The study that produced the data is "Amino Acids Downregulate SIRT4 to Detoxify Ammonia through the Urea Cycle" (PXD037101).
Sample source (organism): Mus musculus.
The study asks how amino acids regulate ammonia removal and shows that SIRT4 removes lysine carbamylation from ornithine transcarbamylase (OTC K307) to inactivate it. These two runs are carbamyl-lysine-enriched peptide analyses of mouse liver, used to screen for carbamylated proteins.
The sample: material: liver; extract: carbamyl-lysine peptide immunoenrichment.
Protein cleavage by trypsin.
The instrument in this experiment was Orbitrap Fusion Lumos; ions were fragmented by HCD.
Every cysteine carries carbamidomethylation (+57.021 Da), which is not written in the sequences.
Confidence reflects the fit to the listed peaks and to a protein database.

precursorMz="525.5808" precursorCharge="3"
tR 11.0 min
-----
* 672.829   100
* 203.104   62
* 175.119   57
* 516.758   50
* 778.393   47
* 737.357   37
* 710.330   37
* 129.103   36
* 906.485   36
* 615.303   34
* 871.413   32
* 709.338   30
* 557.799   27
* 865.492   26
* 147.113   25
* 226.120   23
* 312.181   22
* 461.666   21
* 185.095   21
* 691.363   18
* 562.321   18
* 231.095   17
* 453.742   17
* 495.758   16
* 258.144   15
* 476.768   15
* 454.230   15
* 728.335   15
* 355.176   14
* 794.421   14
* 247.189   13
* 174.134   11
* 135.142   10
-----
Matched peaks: 175.12 -> y1, 312.18 -> y2, 562.32 -> y4, 691.36 -> y5, 778.39 -> y6, 906.49 -> y7, 453.74 -> y7^2, 557.80 -> y9^2, 615.30 -> y10^2, 672.83 -> y11^2, 737.36 -> y12^2, 231.10 -> b2, 728.34 -> y12-H2O^2, 203.10 -> a2
Proposed peptide: TEDDAHKSEHLHR [0.99]
Molecular formula: C64H99N23O24; Share of listed intensity explained: 55%; Bonds covered: 10 of 12; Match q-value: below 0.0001; Measured neutral mass: 1573.721 Da; Order not fixed by the main ion series: A5-H6, H10-L11